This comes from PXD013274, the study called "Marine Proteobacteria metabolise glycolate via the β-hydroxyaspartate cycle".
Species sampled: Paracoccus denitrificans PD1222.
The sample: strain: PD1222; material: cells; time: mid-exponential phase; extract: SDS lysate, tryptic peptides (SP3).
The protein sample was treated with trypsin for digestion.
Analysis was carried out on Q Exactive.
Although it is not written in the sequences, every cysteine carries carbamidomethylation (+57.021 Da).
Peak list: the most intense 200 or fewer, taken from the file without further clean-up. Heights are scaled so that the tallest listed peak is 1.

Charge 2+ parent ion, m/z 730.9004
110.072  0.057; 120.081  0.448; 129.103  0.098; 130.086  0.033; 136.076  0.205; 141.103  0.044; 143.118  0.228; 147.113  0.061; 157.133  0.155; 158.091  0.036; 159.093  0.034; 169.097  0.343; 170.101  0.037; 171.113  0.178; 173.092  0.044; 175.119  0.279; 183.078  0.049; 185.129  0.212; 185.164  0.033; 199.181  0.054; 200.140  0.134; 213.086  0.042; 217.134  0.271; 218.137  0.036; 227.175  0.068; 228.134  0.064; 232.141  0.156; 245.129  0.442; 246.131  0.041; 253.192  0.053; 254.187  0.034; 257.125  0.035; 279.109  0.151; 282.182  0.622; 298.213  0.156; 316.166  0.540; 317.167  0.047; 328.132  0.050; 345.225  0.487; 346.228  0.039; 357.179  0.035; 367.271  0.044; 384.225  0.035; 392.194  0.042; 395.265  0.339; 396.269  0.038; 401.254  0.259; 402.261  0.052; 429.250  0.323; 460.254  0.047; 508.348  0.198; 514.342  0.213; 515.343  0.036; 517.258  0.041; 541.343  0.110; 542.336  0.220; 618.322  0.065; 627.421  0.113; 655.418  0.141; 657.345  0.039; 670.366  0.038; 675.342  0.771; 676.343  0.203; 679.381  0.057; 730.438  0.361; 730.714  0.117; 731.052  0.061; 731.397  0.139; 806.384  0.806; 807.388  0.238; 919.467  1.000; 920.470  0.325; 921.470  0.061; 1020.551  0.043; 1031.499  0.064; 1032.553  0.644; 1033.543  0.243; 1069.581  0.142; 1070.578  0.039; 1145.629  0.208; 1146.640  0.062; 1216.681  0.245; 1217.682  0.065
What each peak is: 175.119 is y1 | 232.141 is y2 | 345.225 is y3 | 460.254 is y4 | 618.322 is y6 | 675.342 is y7 | 806.384 is y8 | 919.467 is y9 | 1032.553 is y10 | 1145.629 is y11 | 1216.681 is y12 | 245.129 is b2 | 316.166 is b3 | 429.250 is b4 | 542.336 is b5 | 655.418 is b6 | 158.091 is y1-NH3 | 217.134 is a2 | 401.254 is a4 | 514.342 is a5 | 627.421 is a6 | 141.103 is int PA-CO | 143.118 is int IG-CO | 157.133 is int AL-CO | 169.097 is int PA | 171.113 is int IG | 185.129 is int AL | 199.181 is int LL-CO | 227.175 is int LL | 282.182 is int PAL | 298.213 is int ALL | 357.179 is int ADIG | 395.265 is int PALL | 508.348 is int PALLL | 120.081 is imm. F | 170.101 is int PA isotope | 218.137 is a2 isotope | 246.131 is b2 isotope | 317.167 is b3 isotope | 346.228 is y3 isotope | 396.269 is int PALL isotope | 402.261 is a4 isotope | 515.343 is a5 isotope | 676.343 is y7 isotope | 807.388 is y8 isotope | 920.470 is y9 isotope | 921.470 is y9 2nd isotope | 1146.640 is y11 isotope | 1217.682 is y12 isotope
Proposed peptide: FPALLLMGSADIGR
Reliability: confident, 99%
Molecular formula: C66H109N17O18S; Calculated mass: 1459.7857 Da; Explained intensity: 81%; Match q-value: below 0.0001; Organism: Paracoccus denitrificans; Stretches of unproven order: F1-P2, S9-A10